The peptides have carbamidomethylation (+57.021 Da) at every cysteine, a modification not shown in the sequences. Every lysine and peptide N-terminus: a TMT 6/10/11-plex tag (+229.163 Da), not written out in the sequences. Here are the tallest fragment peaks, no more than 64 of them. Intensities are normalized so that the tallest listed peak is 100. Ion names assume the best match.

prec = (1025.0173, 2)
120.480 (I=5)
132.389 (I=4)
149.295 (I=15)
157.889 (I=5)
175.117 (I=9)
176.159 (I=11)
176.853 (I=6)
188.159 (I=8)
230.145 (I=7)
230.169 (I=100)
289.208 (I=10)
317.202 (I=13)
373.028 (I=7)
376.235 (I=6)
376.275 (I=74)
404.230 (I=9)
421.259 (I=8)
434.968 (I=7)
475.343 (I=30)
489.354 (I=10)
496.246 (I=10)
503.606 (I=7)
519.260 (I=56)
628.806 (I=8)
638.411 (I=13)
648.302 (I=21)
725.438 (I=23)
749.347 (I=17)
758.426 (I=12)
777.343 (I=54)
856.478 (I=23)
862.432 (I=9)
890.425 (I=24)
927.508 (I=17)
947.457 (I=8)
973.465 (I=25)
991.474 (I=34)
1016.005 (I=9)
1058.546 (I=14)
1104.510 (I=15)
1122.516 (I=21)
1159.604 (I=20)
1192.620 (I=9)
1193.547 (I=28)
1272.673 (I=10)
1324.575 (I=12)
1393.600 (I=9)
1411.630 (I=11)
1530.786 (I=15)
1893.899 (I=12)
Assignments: 230.169 is whole tag, 289.208 is a1, 317.202 is b1, 376.235 is a2, 376.275 is y1, 404.230 is b2, 475.343 is y2, 519.260 is b3, 638.411 is y3, 648.302 is b4, 725.438 is y4, 749.347 is a5, 777.343 is b5, 856.478 is y5, 862.432 is a6, 890.425 is b6, 927.508 is y6, 973.465 is b7-H2O, 991.474 is b7, 1016.005 is parent-H2O(2+), 1058.546 is y7, 1104.510 is b8-H2O, 1122.516 is b8, 1159.604 is y8, 1193.547 is b9, 1272.673 is y9, 1324.575 is b10, 1393.600 is b11-H2O, 1411.630 is b11, 1530.786 is y11
Top candidate: SSDEELTMAMSYVK (very strong, 99%)
Modifications: only the fixed ones
Molecular formula: C82[13C]8H147N17[15N]2O30S2
Error: -0.6 ppm
Backbone bonds with an ion: 13 of 13
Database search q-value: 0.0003
Observed mass: 2048.020 Da
Peptide ends: one end was not made by the enzyme

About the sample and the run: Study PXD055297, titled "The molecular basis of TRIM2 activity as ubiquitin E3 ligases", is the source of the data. Species listed for the study: Homo sapiens and Mus musculus. Sample conditions: method: TMT isobaric labelling, high pH reversed-phase fractionation, nanoLC-MS/MS DDA; fraction: fraction 11. Proteins were cut into peptides with trypsin. Fragmented using HCD.